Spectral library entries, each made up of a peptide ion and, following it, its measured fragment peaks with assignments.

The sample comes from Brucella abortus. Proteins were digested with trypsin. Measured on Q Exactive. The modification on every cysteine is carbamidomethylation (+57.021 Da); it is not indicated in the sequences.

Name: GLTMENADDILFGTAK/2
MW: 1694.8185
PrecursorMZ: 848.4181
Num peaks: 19
136.076 36
143.118 63 a2
157.098 28
171.113 36 b2
205.101 28 internal TM-CO
208.724 25
218.150 22 y2
233.097 24 internal TM
254.150 34 b3-H2O
272.161 98 b3
376.220 87 y4
523.286 90 y5
636.368 76 y6
728.333 21
979.504 66 y9
1050.535 83 y10
1164.587 100 y11
1293.623 82 y12
1294.658 32
ID confidence: near certain

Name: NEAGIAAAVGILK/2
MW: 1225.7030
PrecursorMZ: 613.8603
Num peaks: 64
120.082 19
129.103 18 y1-H2O
130.087 7 y1-NH3
133.044 10
147.114 8 y1
149.047 6
159.093 8
169.091 12
171.077 7
175.120 8
185.090 11
199.072 24
211.255 23
214.157 7
215.086 7
216.099 56 a2
226.083 28 b2-H2O
227.066 9 b2-NH3
232.112 73
239.095 22
241.094 23
242.151 8 internal AGI
244.093 97 b2
251.122 26
256.094 11
260.175 32
285.010 11
286.009 15
287.008 27
298.103 10 b3-NH3
299.063 16
300.063 10
301.060 27
315.131 37 b3
355.091 52
356.070 70
357.069 100
359.068 25
370.209 8
372.152 34 b4
373.283 7 y3
384.222 7
418.036 6
421.995 7
430.303 41 y4
483.292 19
529.373 9 y5
600.409 22 y6
611.351 8
671.448 39 y7
722.410 7
724.445 8
742.488 100 y8
837.431 7
845.414 20
855.571 10 y9
896.479 19
912.593 68 y10
947.528 31
948.514 7
966.486 33
983.628 63 y11
1095.595 7
1122.642 9
ID confidence: near certain

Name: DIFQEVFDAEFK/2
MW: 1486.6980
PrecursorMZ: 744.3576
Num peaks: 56
120.081 100 immonium F
129.103 4 y1-H2O
130.087 3 y1-NH3
136.076 3
141.103 4
147.113 6 y1
165.103 20
169.097 2
175.119 3
200.104 2
201.122 88 a2
229.119 37 b2
230.116 3 internal QE-CO
241.080 2
258.109 6 internal QE
259.108 8
263.102 3 internal FD
276.137 42 internal FQ
294.182 24 y2
316.115 3 internal DAE
334.141 4 internal FDA
357.179 3 internal QEV
362.171 3 internal VFD
374.215 6
376.188 9 b3
388.152 2
405.178 10 internal FQE
423.225 9 y3
463.184 8 internal FDAE
482.183 3
487.221 2 b4-NH3
494.261 24 y4
504.244 4 b4
541.255 2
547.761 8 y9-H2O(2+)
562.254 6
602.250 6
603.282 3
609.288 16 y5
619.279 2
633.287 3 b5
673.284 4
691.294 3
750.362 3
756.358 39 y6
855.426 36 y7
913.413 4
966.448 10
984.467 55 y8
1081.505 21
1094.517 2 y9-H2O
1095.504 26 y9-NH3
1112.524 14 y9
1259.609 15
1260.594 8
1281.615 2
ID confidence: near certain